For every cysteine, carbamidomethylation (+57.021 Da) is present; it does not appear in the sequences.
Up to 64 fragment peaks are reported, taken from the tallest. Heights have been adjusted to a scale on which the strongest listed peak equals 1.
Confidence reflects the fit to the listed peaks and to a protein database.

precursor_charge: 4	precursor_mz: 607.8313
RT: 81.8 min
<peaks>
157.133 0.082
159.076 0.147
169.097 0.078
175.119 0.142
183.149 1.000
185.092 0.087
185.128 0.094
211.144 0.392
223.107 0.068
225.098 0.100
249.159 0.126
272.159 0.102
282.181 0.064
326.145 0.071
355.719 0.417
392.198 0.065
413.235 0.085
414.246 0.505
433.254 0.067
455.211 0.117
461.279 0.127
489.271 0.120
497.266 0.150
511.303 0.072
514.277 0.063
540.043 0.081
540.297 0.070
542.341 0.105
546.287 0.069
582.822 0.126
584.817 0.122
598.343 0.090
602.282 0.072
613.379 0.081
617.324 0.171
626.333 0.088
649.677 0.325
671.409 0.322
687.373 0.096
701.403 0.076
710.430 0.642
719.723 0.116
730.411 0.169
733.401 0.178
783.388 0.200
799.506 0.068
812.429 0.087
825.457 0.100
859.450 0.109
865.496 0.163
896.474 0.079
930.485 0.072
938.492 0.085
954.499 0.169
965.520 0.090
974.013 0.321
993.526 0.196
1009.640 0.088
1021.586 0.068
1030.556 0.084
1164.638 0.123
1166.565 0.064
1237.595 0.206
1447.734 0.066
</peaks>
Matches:
  ASIPIASGRPWQPIEDPAKPAAR | 55%
  SAIPIASGRPWQPIEDPAKPAAR | 35%
The fragments do not clearly separate these candidates.
Neutral mass: 2427.296 Da
Peaks accounted for (first sequence):
<peaks>
157.133 0.082 = unknown
159.076 0.147 = b2
169.097 0.078 = unknown
175.119 0.142 = y1
183.149 1.000 = unknown
185.092 0.087 = unknown
185.128 0.094 = unknown
211.144 0.392 = unknown
223.107 0.068 = unknown
225.098 0.100 = unknown
249.159 0.126 = unknown
272.159 0.102 = b3
282.181 0.064 = PIA internal
326.145 0.071 = unknown
355.719 0.417 = y7++
392.198 0.065 = unknown
413.235 0.085 = y8++
414.246 0.505 = y4
433.254 0.067 = unknown
455.211 0.117 = PIED internal
461.279 0.127 = unknown
489.271 0.120 = unknown
497.266 0.150 = unknown
511.303 0.072 = unknown
514.277 0.063 = unknown
540.043 0.081 = y20++++
540.297 0.070 = y20++++ isotope
542.341 0.105 = y5
546.287 0.069 = unknown
582.822 0.126 = y11++
584.817 0.122 = unknown
598.343 0.090 = unknown
602.282 0.072 = unknown
613.379 0.081 = y6
617.324 0.171 = unknown
626.333 0.088 = unknown
649.677 0.325 = y18+++
671.409 0.322 = unknown
687.373 0.096 = y19+++
701.403 0.076 = unknown
710.430 0.642 = y7
719.723 0.116 = y20+++
730.411 0.169 = unknown
733.401 0.178 = unknown
783.388 0.200 = unknown
799.506 0.068 = unknown
812.429 0.087 = unknown
825.457 0.100 = y8
859.450 0.109 = unknown
865.496 0.163 = unknown
896.474 0.079 = unknown
930.485 0.072 = unknown
938.492 0.085 = y17++
954.499 0.169 = y9
965.520 0.090 = unknown
974.013 0.321 = y18++
993.526 0.196 = unknown
1009.640 0.088 = unknown
1021.586 0.068 = unknown
1030.556 0.084 = y19++
1164.638 0.123 = y11
1166.565 0.064 = unknown
1237.595 0.206 = unknown
1447.734 0.066 = unknown
</peaks>

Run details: The study's record names Alteromonas macleodii and Ruegeria pomeroyi DSS-3. Sample conditions: strain: DSS-3; material: cells; medium: glucose + acetate. Protease used: trypsin. Source instrument: Orbitrap Fusion.